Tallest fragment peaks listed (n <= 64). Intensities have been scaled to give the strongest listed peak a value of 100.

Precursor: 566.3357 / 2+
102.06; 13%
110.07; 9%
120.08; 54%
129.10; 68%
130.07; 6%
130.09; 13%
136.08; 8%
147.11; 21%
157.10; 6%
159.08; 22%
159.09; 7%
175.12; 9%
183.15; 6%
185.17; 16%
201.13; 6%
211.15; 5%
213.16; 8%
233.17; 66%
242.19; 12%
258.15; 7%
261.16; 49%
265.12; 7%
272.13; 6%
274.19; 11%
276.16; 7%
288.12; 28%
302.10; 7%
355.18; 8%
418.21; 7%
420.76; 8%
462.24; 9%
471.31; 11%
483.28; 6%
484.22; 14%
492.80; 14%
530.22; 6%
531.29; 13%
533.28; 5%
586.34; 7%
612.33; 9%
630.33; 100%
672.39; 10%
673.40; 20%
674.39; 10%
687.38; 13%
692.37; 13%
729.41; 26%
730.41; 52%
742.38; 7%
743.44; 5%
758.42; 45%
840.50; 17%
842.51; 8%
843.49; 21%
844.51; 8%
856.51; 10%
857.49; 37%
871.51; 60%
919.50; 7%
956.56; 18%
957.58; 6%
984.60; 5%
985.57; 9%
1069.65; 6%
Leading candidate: FLIKPAWEK [confident, 99%]
Modified residues: none
Monoisotopic mass: 1130.6488 Da
Intensity explained: 55%
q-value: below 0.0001
Order taken from the database: none
Marked peaks: 630.33 y(5), 129.10 y(1)-H2O, 233.17 a(2), 871.51 y(7), 120.08 imm(F), 261.16 b(2), 758.42 y(6), 147.11 y(1), 484.22 int. PAWE, 492.80 y(8)^2+, 102.06 imm(E), 130.09 y(1)-NH3, 242.19 int. IK, 856.51 b(7), 985.57 b(8), 612.33 y(5)-H2O, 462.24 y(3), 355.18 int. PAW, 258.15 y(2)-H2O, 276.16 y(2), 159.09 imm(W), 483.28 int. KPAW, 533.28 y(4), 984.60 y(8)

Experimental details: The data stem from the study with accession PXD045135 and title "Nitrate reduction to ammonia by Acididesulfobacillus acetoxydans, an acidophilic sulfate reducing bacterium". Species sampled: Acididesulfobacillus acetoxydans. Sample details: strain: DSM 29876; material: cells; medium: anoxic basal medium with glycerol and yeast extract; time: mid-exponential phase; treatment: nitrate as electron acceptor (20 mM nitrate). The digest was prepared with trypsin. Data were collected with HCD fragmentation on Orbitrap Exploris 480.